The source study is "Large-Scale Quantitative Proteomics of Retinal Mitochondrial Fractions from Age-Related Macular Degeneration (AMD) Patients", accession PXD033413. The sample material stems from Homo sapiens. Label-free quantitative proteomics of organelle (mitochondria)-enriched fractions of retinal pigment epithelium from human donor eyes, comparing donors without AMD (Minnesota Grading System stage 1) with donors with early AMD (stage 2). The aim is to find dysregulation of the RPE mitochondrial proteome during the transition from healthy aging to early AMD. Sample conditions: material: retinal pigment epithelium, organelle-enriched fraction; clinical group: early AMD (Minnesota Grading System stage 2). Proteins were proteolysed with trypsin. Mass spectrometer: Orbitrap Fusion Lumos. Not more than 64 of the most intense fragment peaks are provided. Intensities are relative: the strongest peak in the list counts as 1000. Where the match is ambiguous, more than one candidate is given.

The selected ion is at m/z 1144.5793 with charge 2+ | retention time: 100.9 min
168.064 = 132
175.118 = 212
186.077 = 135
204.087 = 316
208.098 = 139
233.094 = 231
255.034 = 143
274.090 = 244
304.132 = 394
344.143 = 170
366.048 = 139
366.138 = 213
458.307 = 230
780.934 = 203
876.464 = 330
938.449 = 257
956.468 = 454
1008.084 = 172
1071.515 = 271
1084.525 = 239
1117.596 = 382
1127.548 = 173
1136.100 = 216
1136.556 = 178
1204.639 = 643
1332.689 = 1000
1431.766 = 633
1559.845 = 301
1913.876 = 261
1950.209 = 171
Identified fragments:
y1+ +R	175.12
y4+ +AVL	458.31
y8+	876.46
y10+ +QL	1117.60
y11+ +S	1204.64
y12+ +Q	1332.69
y13+ +V	1431.77
y14+ +K	1559.85
b9+	956.47
b10+ +Q	1084.53
b9-H2O+	938.45
int. LDD	344.14
Suggested sequence: AALDDQDKVQSQLSMAEAVLR (confidence 0.90)
Modified residues: none; Elemental formula: C95H162N28O35S; Calculated mass: 2287.1478 Da; Backbone bonds with an ion: 8 of 20; From protein: FYVE and coiled-coil domain-containing protein 1 (FYCO1, Q9BQS8); Protein positions: 801-821; Taxon: Homo sapiens; Neutral mass: 2287.144 Da; Residues the ladder does not order: A1-D7, Q12-L13, S14-E17, A18-L20